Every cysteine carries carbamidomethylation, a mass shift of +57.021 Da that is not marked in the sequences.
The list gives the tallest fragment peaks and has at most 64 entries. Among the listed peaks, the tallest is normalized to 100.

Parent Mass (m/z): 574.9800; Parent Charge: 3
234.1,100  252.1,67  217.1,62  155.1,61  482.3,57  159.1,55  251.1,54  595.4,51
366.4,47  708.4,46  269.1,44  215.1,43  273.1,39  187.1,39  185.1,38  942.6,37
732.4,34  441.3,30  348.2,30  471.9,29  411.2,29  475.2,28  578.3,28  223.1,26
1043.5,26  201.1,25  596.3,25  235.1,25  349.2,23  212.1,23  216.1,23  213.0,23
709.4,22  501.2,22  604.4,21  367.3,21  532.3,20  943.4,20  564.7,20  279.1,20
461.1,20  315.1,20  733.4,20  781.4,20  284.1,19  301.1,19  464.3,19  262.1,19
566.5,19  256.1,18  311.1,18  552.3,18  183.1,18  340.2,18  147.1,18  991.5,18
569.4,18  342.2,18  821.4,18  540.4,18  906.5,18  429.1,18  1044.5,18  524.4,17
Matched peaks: 155.1 is y1, 159.1 is imm. W, 234.1 is b2-H2O, 251.1 is y2-H2O, 252.1 is b2, 269.1 is y2, 315.1 is y9 3+, 340.2 is y3, 348.2 is b3-H2O, 411.2 is y4, 464.3 is y5-H2O, 471.9 is y9 2+, 482.3 is y5, 552.3 is b4, 564.7 is b9 2+, 578.3 is y6-NH3, 595.4 is y6, 596.3 is y6 13C, 732.4 is y7, 733.4 is y7 13C, 781.4 is b6, 942.6 is y9, 943.4 is y9 13C, 991.5 is b8, 1043.5 is y10, 1044.5 is y10 13C
Peptide: DK(+8)NWQTPLHIAAANK(+8) (confidence 99%)
Molecular formula: C64[13C]12H119N19[15N]4O22
Monoisotopic mass: 1721.9184 Da
Matched intensity: 49%
Bond coverage: 11 of 14
Protein: Serine/threonine-protein phosphatase 6 regulatory ankyrin repeat subunit A (ANKRD28, O15084)
Organism: Homo sapiens
Order taken from the database: D1-K2, N3-W4, P7-L8

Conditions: Sample species: Homo sapiens. The mass spectrometer used for acquisition was Orbitrap Fusion. Fragment masses are of low resolution, good to about 0.5 m/z.